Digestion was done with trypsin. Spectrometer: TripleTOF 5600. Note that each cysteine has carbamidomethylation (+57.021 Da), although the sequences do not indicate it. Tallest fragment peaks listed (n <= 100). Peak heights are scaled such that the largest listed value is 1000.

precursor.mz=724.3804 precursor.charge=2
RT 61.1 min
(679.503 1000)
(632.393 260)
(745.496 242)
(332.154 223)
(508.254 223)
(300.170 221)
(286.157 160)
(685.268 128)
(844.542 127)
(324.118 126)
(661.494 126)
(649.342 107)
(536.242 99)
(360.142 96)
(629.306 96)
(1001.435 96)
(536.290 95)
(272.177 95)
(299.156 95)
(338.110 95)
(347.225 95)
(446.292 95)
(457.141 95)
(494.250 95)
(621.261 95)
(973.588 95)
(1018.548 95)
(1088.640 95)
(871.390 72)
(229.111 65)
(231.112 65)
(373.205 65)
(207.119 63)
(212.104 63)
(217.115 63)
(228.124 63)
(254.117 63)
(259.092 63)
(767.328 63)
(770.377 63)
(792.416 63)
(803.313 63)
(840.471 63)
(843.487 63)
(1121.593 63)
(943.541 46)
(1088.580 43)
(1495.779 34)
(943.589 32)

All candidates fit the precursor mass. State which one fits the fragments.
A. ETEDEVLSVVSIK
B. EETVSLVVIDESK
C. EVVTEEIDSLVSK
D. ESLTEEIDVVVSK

A, namely ETEDEVLSVVSIK.

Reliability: 0.99
Interpreted peaks: y3 = 347.225, b3 = 360.142, int(SVVS) = 373.205, y4 = 446.292, y10-NH3^2 = 536.290, y6 = 632.393, b6-H2O = 685.268, y7 = 745.496, y8 = 844.542, y9 = 973.588, y10 = 1088.640